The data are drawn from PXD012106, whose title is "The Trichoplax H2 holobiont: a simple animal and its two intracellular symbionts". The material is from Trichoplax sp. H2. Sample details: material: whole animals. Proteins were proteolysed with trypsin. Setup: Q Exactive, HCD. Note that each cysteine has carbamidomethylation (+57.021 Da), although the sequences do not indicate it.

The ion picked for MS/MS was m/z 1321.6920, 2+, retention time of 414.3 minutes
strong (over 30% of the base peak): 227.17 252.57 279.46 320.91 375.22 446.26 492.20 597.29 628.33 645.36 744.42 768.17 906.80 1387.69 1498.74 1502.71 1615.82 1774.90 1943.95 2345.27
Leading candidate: ILLLDEATSALDNESEAIVQAALDK, fairly confident, 90%
Modifications: none | Formula: C114H192N28O43 | Precursor mass error: -0.1 ppm | Backbone bonds with an ion: 9 of 24 | Neutral mass: 2641.369 Da
Peak identities:
| m/z | ion |
|---|---|
| 227.17 | b2 |
| 375.22 | y3 |
| 446.26 | y4 |
| 628.33 | y6-NH3 |
| 645.36 | y6 |
| 744.42 | y7 |
| 1387.69 | y13 |
| 1498.74 | b14 |
| 1502.71 | y14 |
| 1615.82 | y15 |